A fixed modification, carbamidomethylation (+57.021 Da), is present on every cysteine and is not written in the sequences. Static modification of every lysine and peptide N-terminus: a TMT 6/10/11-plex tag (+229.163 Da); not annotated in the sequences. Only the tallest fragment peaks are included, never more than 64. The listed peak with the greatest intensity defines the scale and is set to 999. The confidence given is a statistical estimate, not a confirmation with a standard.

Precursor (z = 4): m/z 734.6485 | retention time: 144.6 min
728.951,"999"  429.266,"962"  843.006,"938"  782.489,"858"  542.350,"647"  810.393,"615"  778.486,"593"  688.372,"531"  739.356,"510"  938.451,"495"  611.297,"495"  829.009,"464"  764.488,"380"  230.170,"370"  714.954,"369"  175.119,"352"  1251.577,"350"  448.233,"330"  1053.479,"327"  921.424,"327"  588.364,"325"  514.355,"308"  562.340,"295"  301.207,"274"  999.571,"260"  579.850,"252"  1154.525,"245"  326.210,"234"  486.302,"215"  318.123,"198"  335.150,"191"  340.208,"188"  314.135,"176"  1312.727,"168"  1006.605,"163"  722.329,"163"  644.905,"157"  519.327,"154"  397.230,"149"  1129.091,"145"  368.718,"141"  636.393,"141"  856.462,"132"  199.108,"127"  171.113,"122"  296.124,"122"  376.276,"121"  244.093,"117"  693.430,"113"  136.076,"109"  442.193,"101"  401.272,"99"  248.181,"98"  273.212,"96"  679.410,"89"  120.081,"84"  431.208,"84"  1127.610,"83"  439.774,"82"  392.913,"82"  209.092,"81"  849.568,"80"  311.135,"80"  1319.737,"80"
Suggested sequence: AQIHGGILRLPAVEPTDQAQYLCR
Est. probability: 0.99
PTMs: only the fixed ones
Elemental formula: C126[13C]4H212N37[15N]O37S
Calculated mass: 2934.5701 Da
Bonds covered: 21 of 23
Species: Homo sapiens
Identified fragments:
136.076	immonium Y
171.113	internal GI
175.119	y1
199.108	internal PT
230.170	whole tag
244.093	internal DQ
273.212	a1
296.124	internal PTD-H2O
301.207	b1
314.135	internal PTD
318.123	y2-NH3
335.150	y2
340.208	b4++
368.718	b5++
397.230	b6++
401.272	a2
429.266	b2
431.208	y3-NH3
442.193	internal PTDQ
448.233	y3
486.302	b12+++
514.355	a3
519.327	b13+++
542.350	b3
562.340	b14+++
579.850	b9-NH3++
588.364	b9++
611.297	y4
636.393	b10-NH3++
644.905	b10++
679.410	b4
693.430	b11++
722.329	y5-NH3
728.951	b12++
739.356	y5
778.486	b13++
810.393	y6
843.006	b14++
921.424	y7-NH3
938.451	y7
999.571	b17++
1053.479	y8
1129.091	y20++
1154.525	y9
1251.577	y10

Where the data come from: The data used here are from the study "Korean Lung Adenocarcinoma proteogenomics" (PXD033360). Sampled organism(s): Homo sapiens. Sample details: material: lung tissue; clinical group: never-smoker lung adenocarcinoma without EGFR or ALK alteration; extract: tryptic peptides, high-pH reversed-phase fraction, global proteome; fraction: 10. The protease here was trypsin. Fragmentation by HCD; spectra measured on Q Exactive.